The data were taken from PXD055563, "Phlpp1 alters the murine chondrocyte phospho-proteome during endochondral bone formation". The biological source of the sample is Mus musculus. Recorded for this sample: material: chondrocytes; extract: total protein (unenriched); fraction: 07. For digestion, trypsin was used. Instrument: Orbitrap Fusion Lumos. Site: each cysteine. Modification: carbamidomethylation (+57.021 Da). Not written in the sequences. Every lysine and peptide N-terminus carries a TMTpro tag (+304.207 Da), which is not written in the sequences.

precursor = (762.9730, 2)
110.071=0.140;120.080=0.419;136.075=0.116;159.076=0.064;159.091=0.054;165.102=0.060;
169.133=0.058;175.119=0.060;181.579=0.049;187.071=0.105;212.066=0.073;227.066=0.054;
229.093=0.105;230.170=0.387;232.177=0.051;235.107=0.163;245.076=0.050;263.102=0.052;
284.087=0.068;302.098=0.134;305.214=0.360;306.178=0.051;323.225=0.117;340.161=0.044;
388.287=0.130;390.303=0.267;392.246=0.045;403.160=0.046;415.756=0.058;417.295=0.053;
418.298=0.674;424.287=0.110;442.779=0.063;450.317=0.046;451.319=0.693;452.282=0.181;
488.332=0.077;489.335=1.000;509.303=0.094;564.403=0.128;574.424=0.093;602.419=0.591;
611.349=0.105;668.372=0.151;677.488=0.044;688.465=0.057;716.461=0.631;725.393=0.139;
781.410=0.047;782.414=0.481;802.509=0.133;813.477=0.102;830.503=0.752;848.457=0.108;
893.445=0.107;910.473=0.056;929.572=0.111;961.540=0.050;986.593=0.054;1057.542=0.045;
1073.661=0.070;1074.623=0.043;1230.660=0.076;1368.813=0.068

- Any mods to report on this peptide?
  No, none.

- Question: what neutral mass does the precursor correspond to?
  1523.931 Da, the result of (m/z minus 1.00728) times 2.

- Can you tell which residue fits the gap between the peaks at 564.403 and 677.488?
  The distance between the peaks is 113.085, which fits the residue mass of leucine or isoleucine (L/I), 113.084.

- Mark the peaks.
  imm. F 120.080; whole tag 305.214; a1 424.287; y1 451.319; b1 452.282; b2 509.303; y2 564.403; y3 677.488; b6 848.457; b7 961.540; y8 1073.661; b8 1074.623

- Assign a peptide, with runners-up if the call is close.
  1. FGPGGQLLK: secure

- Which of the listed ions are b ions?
  b1, b2, b6, b7 and b8.